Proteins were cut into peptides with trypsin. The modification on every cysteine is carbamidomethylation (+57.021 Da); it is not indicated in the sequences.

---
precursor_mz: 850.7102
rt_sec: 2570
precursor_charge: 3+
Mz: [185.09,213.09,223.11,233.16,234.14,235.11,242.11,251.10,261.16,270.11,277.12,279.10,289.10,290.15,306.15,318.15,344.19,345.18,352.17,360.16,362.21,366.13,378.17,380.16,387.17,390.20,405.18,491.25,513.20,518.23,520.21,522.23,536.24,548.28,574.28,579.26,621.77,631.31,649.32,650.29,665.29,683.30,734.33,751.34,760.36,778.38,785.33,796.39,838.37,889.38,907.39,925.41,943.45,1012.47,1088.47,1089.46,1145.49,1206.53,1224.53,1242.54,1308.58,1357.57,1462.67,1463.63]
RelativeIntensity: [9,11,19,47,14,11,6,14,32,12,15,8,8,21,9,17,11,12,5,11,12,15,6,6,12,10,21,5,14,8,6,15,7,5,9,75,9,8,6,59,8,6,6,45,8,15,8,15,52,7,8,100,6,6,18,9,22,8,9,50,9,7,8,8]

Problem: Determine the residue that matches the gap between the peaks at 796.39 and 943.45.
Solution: Gap 147.06: phenylalanine (F), residue mass 147.07.

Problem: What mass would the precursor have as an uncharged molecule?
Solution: Result 2549.109 Da; calc: (m/z − 1.00728) × 3.

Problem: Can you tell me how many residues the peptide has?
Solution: A total of 23 residues.

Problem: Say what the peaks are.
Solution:
* 234.14 = y2
* 362.21 = y3
* 522.23 = y4
* 579.26 = y5
* 650.29 = y6
* 751.34 = y7
* 838.37 = y8
* 925.41 = y9
* 1088.47 = y10
* 1145.49 = y11
* 1242.54 = y12
* 621.77 = y12++
* 1357.57 = y13
* 261.16 = b2
* 390.20 = b3
* 491.25 = b4
* 649.32 = b6
* 796.39 = b7
* 943.45 = b8
* 1308.58 = b11
* 344.19 = y3-H2O
* 345.18 = y3-NH3
* 907.39 = y9-H2O
* 1224.53 = y12-H2O
* 574.28 = b5-H2O
* 631.31 = b6-H2O
* 778.38 = b7-H2O
* 1012.47 = b9-H2O
* 233.16 = a2
* 185.09 = internal DP-CO
* 213.09 = internal DP
* 223.11 = internal SY-CO
* 235.11 = internal FS
* 251.10 = internal SY
* 270.11 = internal DPG
* 277.12 = internal FE
* 279.10 = internal YD
* 289.10 = internal CQ
* 306.15 = internal TGF
* 318.15 = internal PGY
* 352.17 = internal GFF
* 360.16 = internal FET-H2O
* 366.13 = internal SYD
* 378.17 = internal FET
* 405.18 = internal PGYS
* 513.20 = internal FSYD
* 1089.46 = y10 isotope

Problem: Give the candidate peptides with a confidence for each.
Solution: LFETTGFFSYDPGYSSTAGCQSK [near certain]

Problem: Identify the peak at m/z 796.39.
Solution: m/z 796.39 represents b7, namely the first 7 residues (LFETTGF), charge 1+.